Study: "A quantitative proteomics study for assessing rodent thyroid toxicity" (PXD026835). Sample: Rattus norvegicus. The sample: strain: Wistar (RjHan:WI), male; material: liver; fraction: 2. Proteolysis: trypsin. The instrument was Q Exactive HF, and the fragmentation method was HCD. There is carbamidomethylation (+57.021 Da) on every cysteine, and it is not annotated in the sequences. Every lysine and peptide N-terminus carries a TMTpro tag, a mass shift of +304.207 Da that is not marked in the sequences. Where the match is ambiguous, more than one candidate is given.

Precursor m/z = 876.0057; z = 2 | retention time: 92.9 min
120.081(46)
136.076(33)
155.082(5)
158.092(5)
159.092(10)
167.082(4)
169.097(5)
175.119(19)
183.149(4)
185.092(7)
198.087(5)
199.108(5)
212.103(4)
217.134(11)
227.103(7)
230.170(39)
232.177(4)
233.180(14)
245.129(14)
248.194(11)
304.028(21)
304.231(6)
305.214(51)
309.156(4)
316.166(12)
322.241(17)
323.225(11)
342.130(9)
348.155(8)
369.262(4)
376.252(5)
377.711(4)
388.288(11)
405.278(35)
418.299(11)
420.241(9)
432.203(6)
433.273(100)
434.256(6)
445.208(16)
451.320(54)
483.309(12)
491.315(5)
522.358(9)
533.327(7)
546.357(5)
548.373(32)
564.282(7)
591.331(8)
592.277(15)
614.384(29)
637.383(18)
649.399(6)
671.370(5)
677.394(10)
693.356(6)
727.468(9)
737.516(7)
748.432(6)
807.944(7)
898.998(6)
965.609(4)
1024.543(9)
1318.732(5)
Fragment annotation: 451.320 = y1; 614.384 = y2; 727.468 = y3; 1318.732 = y8; 433.273 = b1; 677.394 = b3; 748.432 = b4; 1024.543 = b6; 405.278 = a1; 649.399 = a3; 316.166 = internal PFA; 348.155 = internal FAE; 445.208 = internal PFAE; 592.277 = internal PFAEF; 120.081 = imm(F); 136.076 = imm(Y); 305.214 = tag ion
Possible identities:
#1 QPFAEFIYK, 99%
Formula: C73[13C]14H129N13[15N]4O20
Precursor error: +1.0 ppm
Matched intensity: 50%
Bonds covered: 6 of 8
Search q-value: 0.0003
Protein: Dihydropyrimidinase (Dpys, Q63150)
Position in protein: 466-474
Residues whose order the peaks leave open: P2-F3, E5-F6